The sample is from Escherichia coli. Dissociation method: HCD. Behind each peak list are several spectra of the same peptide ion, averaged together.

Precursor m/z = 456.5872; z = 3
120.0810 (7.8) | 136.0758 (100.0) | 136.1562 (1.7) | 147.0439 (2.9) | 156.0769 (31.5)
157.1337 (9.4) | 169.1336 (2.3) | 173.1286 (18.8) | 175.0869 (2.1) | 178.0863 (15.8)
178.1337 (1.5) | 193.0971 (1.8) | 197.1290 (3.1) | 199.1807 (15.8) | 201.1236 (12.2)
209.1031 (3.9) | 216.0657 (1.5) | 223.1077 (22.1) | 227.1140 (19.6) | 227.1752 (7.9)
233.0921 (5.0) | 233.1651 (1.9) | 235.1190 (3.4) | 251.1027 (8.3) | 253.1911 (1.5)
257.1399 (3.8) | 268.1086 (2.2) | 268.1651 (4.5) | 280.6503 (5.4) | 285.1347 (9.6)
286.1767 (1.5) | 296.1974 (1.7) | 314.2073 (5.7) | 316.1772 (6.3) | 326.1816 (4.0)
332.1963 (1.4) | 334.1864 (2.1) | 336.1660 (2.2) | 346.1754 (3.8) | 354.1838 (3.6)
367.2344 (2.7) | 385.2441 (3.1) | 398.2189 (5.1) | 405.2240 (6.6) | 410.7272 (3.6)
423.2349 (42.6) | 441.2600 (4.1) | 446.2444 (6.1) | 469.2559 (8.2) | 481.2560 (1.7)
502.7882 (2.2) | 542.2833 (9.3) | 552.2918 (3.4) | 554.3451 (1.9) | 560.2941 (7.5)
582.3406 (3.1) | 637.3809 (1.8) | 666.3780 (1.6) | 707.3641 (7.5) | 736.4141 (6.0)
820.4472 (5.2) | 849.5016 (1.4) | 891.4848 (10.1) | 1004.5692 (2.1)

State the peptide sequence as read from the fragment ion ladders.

Given a precursor m/z of 456.5872 and a charge of 3+, the neutral mass equals 1366.740 Da.

y series, read from the C-terminus, starting from water plus a proton (19.018):
y1 156.0769: +137.0591 = H
y2 227.1140: +71.0371 = A
y3 326.1816: +99.0676 = V
y4 423.2349: +97.0533 = P
y5 560.2941: +137.0592 = H
y6 707.3641: +147.0700 = F
y7 820.4472: +113.0831 = L/I
y8 891.4848: +71.0376 = A
y9 1004.5692: +113.0844 = L/I
Taking the last y ion from MH+ leaves 363.18 = an unread stretch

From these steps alone: {363.18}LALFHPVAH. Mass does not tell L from I, so L stands for either.

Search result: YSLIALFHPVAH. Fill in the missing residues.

363.18 Da is YSL, whose residues add up to 363.179.
Peptide mass: 1366.740 Da (calculated).

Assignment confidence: 99%
Fragment annotation: 120.08 is immonium F, 136.08 is immonium Y, 156.08 is y1, 169.13 is internal PV-CO, 173.13 is internal SL-CO, 197.13 is internal PV, 199.18 is internal LI-CO, 201.12 is internal SL, 209.10 is y2-H2O, 223.11 is a2, 227.11 is y2, 227.18 is internal LI, 233.09 is b2-H2O, 235.12 is internal HP, 251.10 is b2, 257.14 is internal FH-CO, 268.17 is internal PVA, 280.65 is y5++, 285.13 is internal FH, 296.20 is internal SLI-H2O, 314.21 is internal SLI, 326.18 is y3, 332.20 is internal ALF, 334.19 is internal HPV, 346.18 is b3-H2O, 354.18 is y6++, 385.24 is internal SLIA, 398.22 is internal LFH, 405.22 is y4-H2O, 410.73 is y7++, 423.23 is y4, 446.24 is y8++, 469.26 is internal ALFH, 481.26 is internal FHPV, 502.79 is y9++, 560.29 is y5, 707.36 is y6, 820.45 is y7, 891.48 is y8, 1004.57 is y9